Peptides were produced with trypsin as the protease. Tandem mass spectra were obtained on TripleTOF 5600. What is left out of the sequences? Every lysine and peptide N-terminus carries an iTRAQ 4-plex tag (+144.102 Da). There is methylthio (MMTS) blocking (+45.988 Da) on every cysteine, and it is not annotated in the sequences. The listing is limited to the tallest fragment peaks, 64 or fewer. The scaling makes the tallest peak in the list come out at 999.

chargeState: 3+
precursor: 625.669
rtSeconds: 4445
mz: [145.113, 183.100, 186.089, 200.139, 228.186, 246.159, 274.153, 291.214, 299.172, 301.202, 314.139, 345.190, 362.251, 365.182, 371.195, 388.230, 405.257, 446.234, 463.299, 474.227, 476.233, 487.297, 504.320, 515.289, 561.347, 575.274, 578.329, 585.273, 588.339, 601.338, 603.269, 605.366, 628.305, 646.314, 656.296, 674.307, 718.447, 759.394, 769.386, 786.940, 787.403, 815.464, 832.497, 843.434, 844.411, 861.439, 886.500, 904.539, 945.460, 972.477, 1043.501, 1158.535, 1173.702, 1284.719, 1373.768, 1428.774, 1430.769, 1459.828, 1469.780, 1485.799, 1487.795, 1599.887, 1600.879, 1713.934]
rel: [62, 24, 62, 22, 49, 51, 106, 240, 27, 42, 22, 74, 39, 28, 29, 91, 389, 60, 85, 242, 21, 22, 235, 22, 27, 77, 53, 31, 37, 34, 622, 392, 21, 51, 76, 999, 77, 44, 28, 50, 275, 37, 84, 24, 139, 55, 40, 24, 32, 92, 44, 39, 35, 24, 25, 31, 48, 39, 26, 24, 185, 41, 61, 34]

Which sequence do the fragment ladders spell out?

The precursor's neutral mass is 1873.985 Da, given m/z 625.669 and charge 3+.

Starting from water plus a proton (19.018), the y series reads from the C-terminus:
y1 291.214: +272.196 = K(+144.10)
y2 405.257: +114.043 = N
y3 504.320: +99.063 = V
y4 605.366: +101.046 = T
y5 718.447: +113.081 = L/I
y6 832.497: +114.050 = N
Intact peptide (MH+) less the final y ion: 1042.50 = a stretch that the mass alone does not identify

b series, read from the N-terminus, beginning at a proton (1.007):
b1 274.153: +273.146 = E with the terminal +144.10
b2 345.190: +71.037 = A
b3 474.227: +129.037 = E
b4 603.269: +129.042 = E
b5 674.307: +71.038 = A
b6 787.403: +113.096 = L/I
b7 844.411: +57.008 = G
b8 972.477: +128.066 = Q
b9 1043.501: +71.024 = A

We match the spectrum to EAEEALGQANITVNK, calculated mass 1873.999 Da. The steps do not tell L from I, so the letters chosen there are not shown by the ladders.

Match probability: 99%
Marked peaks: b5 at 674.307, b4 at 603.269, y4 at 605.366, y2 at 405.257, b6 at 787.403, b3 at 474.227, y1 at 291.214, y3 at 504.320, b7 at 844.411, b1 at 274.153, b8 at 972.477, y2-NH3 at 388.230, y6 at 832.497, y5 at 718.447, a4 at 575.274, b5-H2O at 656.296, b2 at 345.190, a3 at 446.234, a1 at 246.159, a5 at 646.314, b9 at 1043.501, a6 at 759.394, y7-NH3 at 886.500, y4-NH3 at 588.339, y6-NH3 at 815.464, b4-H2O at 585.273, b6-H2O at 769.386, int. LGQ at 299.172, y3-NH3 at 487.297